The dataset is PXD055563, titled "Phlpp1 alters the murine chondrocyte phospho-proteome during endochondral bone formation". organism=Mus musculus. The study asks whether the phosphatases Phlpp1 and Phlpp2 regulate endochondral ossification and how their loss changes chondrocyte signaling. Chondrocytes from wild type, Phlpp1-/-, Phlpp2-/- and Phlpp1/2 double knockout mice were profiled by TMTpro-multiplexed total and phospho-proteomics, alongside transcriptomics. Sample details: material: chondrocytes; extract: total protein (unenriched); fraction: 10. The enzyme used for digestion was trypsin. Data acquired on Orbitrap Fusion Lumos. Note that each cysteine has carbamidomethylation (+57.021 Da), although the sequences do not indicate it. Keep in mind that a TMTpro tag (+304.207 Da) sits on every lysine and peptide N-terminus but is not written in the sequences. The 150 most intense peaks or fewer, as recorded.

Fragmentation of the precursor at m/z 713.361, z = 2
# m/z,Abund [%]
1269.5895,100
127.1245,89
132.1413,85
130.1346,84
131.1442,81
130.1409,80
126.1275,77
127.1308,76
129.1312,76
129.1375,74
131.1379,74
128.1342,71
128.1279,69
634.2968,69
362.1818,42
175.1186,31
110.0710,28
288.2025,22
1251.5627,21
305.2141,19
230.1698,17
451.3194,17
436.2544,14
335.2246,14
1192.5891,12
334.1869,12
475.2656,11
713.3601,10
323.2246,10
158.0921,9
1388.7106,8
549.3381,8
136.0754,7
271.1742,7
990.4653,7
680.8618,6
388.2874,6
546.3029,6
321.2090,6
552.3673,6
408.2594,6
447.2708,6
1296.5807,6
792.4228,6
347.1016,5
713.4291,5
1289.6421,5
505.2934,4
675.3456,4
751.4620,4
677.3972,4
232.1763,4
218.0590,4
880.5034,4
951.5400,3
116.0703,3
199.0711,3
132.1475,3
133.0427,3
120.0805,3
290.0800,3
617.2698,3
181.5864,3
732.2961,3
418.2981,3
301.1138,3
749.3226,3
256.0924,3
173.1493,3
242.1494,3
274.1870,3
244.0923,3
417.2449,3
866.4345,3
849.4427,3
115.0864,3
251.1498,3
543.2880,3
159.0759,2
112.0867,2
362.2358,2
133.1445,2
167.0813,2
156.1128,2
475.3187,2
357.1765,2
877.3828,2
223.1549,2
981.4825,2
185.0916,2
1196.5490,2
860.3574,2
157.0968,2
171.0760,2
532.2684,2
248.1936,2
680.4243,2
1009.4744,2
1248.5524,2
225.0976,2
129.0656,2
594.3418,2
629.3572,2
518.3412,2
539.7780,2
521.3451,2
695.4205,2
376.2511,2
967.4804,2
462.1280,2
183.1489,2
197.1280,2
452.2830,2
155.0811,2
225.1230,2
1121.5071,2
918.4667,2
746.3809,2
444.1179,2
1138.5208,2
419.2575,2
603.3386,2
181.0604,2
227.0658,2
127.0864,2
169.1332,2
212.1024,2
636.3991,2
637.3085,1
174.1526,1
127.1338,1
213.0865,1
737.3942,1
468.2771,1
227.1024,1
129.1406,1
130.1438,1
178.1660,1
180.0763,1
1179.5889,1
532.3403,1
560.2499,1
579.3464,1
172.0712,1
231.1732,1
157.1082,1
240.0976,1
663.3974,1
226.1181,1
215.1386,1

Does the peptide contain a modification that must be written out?
Negative.

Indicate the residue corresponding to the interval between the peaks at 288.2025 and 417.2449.
The distance between the peaks is 129.0424, which fits the residue mass of glutamate (E), 129.0426.

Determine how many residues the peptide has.
Residues: 9.

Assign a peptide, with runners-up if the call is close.
MLQDGCELR (very strong, 99%)

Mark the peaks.
112.0867 immonium R-NH3; 126.1275 reporter ion; 127.1245 reporter ion; 127.1308 reporter ion; 127.1338 reporter ion; 128.1279 reporter ion; 128.1342 reporter ion; 129.1312 reporter ion; 129.1375 reporter ion; 129.1406 reporter ion; 130.1346 reporter ion; 130.1409 reporter ion; 130.1438 reporter ion; 131.1379 reporter ion; 131.1442 reporter ion; 132.1413 reporter ion; 132.1475 reporter ion; 133.0427 immonium C(cam); 133.1445 reporter ion; 157.1082 y1-H2O+; 158.0921 y1-NH3+; 175.1186 y1+; 271.1742 y2-NH3+; 288.2025 y2+; 301.1138 internal QDG; 305.2141 whole tag; 347.1016 internal GCE; 357.1765 internal LQD; 408.2594 a1+; 417.2449 y3+; 436.2544 b1+; 462.1280 internal DGCE; 521.3451 a2+; 549.3381 b2+; 560.2499 y4-NH3+; 617.2698 y5-NH3+; 634.2968 y5+; 677.3972 b3+; 713.3601 parent++; 732.2961 y6-NH3+; 749.3226 y6+; 792.4228 b4+; 849.4427 b5+; 860.3574 y7-NH3+; 877.3828 y7+; 981.4825 a6+; 990.4653 y8+; 1009.4744 b6+; 1138.5208 b7+